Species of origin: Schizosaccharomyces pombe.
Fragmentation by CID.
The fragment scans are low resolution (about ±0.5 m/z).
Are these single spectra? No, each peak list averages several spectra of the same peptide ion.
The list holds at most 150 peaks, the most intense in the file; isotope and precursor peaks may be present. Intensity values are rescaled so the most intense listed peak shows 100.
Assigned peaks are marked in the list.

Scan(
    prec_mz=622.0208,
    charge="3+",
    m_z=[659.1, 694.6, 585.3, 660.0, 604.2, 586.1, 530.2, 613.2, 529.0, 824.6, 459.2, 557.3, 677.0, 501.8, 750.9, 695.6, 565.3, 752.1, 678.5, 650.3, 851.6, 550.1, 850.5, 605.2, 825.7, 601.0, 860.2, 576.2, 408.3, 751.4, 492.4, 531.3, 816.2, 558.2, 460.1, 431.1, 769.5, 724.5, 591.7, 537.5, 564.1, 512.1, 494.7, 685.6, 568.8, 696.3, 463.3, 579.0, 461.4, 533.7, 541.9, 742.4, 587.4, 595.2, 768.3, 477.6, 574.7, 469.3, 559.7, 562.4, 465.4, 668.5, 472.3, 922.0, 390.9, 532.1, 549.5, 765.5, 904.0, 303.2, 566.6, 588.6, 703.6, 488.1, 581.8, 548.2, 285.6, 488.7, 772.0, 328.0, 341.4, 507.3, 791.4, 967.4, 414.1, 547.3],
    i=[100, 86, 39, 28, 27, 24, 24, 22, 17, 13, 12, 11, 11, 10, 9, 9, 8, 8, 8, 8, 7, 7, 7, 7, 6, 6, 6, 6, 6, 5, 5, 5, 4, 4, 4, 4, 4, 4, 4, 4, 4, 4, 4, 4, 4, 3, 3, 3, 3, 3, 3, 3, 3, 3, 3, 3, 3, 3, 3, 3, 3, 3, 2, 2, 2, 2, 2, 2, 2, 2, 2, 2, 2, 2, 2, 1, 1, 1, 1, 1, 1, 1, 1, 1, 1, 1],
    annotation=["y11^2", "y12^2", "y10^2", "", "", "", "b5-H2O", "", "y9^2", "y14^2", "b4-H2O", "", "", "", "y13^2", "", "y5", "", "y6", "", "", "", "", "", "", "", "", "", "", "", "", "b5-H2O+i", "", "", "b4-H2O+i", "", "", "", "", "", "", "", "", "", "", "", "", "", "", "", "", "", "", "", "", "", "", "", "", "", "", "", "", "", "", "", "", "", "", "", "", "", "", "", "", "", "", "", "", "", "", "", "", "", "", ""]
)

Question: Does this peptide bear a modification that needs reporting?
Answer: None.

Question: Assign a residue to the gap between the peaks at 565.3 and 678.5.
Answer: gap=113.2; residue=leucine or isoleucine (L/I); residue mass=113.1

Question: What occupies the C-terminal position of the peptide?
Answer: K (lysine).

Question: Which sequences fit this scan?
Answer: ESFLAFLLQHLPALHK
Posterior probability: 99%
Not ruled out: none

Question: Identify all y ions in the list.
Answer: y5, y6, y9, y10, y11, y12, y13 and y14.

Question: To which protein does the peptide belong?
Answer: Target of rapamycin complex 1 subunit mip1 (mip1, P87141), residues 808 to 823.

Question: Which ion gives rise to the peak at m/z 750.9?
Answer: That's y13^2 at m/z 750.9, in other words the last 13 residues (LAFLLQHLPALHK), charge 2+.